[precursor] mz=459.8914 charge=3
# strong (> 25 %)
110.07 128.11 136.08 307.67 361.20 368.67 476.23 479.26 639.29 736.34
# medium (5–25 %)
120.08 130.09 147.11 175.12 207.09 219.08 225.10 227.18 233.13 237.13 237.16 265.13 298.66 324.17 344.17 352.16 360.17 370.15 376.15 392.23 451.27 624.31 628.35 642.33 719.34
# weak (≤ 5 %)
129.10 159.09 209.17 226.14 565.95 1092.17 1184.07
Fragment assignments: 110.07 imm. H; 128.11 a1; 136.08 imm. Y; 159.09 imm. W; 175.12 y1; 207.09 HS-H2O internal; 225.10 HS internal; 227.18 a2; 237.13 VH internal; 237.16 b2-H2O; 324.17 VHS internal; 344.17 y2-NH3; 361.20 y2; 368.67 y5^2; 376.15 PYD internal; 392.23 b3; 451.27 a4; 476.23 y3; 479.26 b4; 624.31 b5-H2O; 639.29 y4; 642.33 b5; 736.34 y5
Interpretation: (ac)-LVHSYPYDWR
Certainty: 99%
Mods: acetylation on the N-terminus | Formula: C66H88N16O17 | Calculated monoisotopic mass: 1376.6513 Da | Mass error: +0.8 ppm | Intensity explained: 81% | Bonds covered: 7 of 9 | Species: Homo sapiens | Measured neutral mass: 1376.652 Da

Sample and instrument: The sample analysed here came from Homo sapiens. Proteolysis: trypsin. Tandem mass spectra were obtained by HCD.